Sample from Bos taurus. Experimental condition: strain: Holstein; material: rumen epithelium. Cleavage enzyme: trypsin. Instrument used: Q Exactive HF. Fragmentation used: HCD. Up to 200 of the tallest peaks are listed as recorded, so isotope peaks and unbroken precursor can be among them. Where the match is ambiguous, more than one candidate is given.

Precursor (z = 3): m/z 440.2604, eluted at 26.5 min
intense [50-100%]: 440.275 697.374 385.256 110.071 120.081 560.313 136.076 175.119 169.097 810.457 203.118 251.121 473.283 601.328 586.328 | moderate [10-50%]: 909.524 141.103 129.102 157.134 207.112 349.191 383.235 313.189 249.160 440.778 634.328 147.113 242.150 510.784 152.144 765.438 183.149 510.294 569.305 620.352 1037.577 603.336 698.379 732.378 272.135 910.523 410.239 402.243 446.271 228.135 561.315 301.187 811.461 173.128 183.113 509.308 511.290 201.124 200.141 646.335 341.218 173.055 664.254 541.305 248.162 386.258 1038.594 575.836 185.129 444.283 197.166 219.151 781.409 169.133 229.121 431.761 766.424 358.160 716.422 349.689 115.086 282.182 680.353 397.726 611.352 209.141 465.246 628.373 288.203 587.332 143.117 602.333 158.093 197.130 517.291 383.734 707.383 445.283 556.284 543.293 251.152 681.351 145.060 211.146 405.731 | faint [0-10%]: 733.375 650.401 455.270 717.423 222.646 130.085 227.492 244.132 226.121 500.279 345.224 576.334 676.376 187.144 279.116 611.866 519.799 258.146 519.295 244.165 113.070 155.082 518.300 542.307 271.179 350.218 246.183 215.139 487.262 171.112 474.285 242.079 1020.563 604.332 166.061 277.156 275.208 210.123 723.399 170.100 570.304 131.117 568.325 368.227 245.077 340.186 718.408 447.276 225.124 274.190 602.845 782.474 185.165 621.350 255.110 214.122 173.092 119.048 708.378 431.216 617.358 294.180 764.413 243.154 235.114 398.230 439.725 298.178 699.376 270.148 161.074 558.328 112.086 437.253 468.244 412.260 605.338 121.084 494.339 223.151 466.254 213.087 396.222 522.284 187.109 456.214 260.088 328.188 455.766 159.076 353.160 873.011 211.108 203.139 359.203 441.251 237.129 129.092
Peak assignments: 175.119 y1, 288.203 y2, 345.224 y3, 446.271 y4, 560.313 y5, 697.374 y6, 349.191 y6^2+, 810.457 y7, 405.731 y7^2+, 909.524 y8, 455.270 y8^2+, 1037.577 y9, 519.295 y9^2+, 575.836 y10^2+, 611.352 y11^2+, 169.097 b2, 282.182 b3, 410.239 b4, 509.308 b5, 437.253 b8^2+, 158.093 y1-NH3, 271.179 y2-NH3, 680.353 y6-NH3, 340.186 y6-H2O^2+, 1020.563 y9-NH3, 510.294 y9-H2O^2+, 510.784 y9-NH3^2+, 602.845 y11-NH3^2+, 141.103 a2, 313.189 internal AIQ, 341.218 internal IQV, 350.218 internal VLH, 110.071 imm(H), 112.086 imm(R-NH3), 170.100 b2 iso1, 349.689 y6^2+ iso1, 447.276 y4 iso1, 511.290 y9-NH3^2+ iso1, 519.799 y9^2+ iso1, 561.315 y5 iso1, 576.334 y10^2+ iso1, 681.351 y6-NH3 iso1, 698.379 y6 iso1, 699.376 y6 iso2, 811.461 y7 iso1, 910.523 y8 iso1
Assignment: PAIQVLHNTGLR [secure, 99%]
Formula: C58H99N19O16 | Theoretical neutral mass: 1317.7517 Da | Matched intensity: 33% | Protein match: Chondroitin sulfate proteoglycan 4 (CSPG4, F1MY84) | Protein positions: 658-669